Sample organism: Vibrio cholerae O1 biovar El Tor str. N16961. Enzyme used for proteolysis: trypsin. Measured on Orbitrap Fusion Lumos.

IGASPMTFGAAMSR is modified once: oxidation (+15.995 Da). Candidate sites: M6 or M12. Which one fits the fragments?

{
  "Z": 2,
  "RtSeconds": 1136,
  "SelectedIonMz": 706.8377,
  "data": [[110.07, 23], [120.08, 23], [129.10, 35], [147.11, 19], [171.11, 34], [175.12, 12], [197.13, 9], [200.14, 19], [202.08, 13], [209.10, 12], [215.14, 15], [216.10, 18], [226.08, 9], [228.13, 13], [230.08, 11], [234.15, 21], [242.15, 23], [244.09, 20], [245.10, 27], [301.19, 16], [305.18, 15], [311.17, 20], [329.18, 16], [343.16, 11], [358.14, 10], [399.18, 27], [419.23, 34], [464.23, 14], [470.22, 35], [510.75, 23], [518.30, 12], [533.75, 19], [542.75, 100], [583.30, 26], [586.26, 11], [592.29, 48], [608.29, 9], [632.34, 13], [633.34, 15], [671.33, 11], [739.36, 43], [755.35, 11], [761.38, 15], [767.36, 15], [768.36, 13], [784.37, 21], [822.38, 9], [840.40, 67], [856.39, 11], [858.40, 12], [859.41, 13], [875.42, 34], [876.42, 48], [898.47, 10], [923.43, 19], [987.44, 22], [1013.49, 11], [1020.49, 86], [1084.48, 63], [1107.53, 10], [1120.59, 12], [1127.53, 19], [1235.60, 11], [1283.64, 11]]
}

IGASPM[+15.9949]TFGAAMSR, with M6 as the site. The evidence from y6 at 592.29, y8 at 840.40 and b11 at 1020.49 fits M6 and not M12.

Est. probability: 0.99
Ions assigned: {"542.75": "y10^2", "1020.49": "b11", "840.40": "y8", "1084.48": "y10", "592.29": "y6", "739.36": "y7", "171.11": "b2", "245.10": "internal-PM[+15.9949]", "120.08": "Imm-F", "510.75": "y10-CH4SO^2", "242.15": "b3", "987.44": "y9", "311.17": "b4-H2O", "533.75": "y10-H2O^2", "216.10": "internal-GAS", "329.18": "b4", "301.19": "a4", "464.23": "y4", "175.12": "y1", "586.26": "y11^2", "1107.53": "y11-CH4SO"}
Probably mixed in: FNHAISNLDNINENVNASK (3+), giving y1 147.11, y2 234.15, y3 305.18, b3 399.18, y4 419.23, b4 470.22, y5 518.30, b5 583.30, y6 632.34, y7 761.38, b7 784.37, y8 875.42